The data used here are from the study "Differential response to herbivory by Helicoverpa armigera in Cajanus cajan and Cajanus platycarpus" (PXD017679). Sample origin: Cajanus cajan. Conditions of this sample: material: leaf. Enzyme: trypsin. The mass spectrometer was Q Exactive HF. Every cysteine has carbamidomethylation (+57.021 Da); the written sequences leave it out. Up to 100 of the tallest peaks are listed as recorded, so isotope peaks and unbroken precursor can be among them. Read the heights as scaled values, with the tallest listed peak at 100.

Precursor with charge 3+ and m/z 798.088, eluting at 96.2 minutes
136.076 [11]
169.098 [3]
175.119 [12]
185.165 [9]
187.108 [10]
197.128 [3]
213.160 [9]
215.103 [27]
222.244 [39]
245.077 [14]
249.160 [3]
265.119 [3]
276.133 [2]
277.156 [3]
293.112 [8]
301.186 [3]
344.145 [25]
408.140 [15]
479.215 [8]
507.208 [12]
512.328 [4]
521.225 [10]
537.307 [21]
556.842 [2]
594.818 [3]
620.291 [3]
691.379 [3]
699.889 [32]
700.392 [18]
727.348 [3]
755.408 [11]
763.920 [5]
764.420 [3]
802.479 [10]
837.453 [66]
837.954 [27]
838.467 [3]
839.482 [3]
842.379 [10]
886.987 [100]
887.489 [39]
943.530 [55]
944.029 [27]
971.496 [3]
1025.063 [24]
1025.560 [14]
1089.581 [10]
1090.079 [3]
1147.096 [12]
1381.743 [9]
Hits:
1. VDEYIVFQPLDRDQISSIVR (confidence 0.99)
Molecular formula: C107H170N28O34
Calculated mass: 2391.2434 Da
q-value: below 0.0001
Protein's organism: Cajanus cajan
Order not shown by the fragments: P9-L10, R12-D13, Q14-V19
Interpreted peaks:
m/z 175.119: y1
m/z 802.479: y7
m/z 537.307: y9++
m/z 594.818: y10++
m/z 699.889: y12++
m/z 763.920: y13++
m/z 837.453: y14++
m/z 886.987: y15++
m/z 943.530: y16++
m/z 1025.063: y17++
m/z 1089.581: y18++
m/z 1147.096: y19++
m/z 215.103: b2
m/z 344.145: b3
m/z 507.208: b4
m/z 620.291: b5
m/z 1381.743: y12-NH3
m/z 691.379: y12-NH3++
m/z 755.408: y13-NH3++
m/z 187.108: a2
m/z 479.215: a4
m/z 185.165: internal IV-CO
m/z 213.160: internal IV
m/z 245.077: internal DE
m/z 249.160: internal YI-CO
m/z 265.119: internal EY-CO
m/z 276.133: internal FQ
m/z 277.156: internal YI
m/z 293.112: internal EY
m/z 408.140: internal DEY
m/z 521.225: internal DEYI
m/z 136.076: immonium Y
m/z 700.392: y12++ isotope
m/z 764.420: y13++ isotope
m/z 837.954: y14++ isotope
m/z 887.489: y15++ isotope
m/z 944.029: y16++ isotope
m/z 1025.560: y17++ isotope
m/z 1090.079: y18++ isotope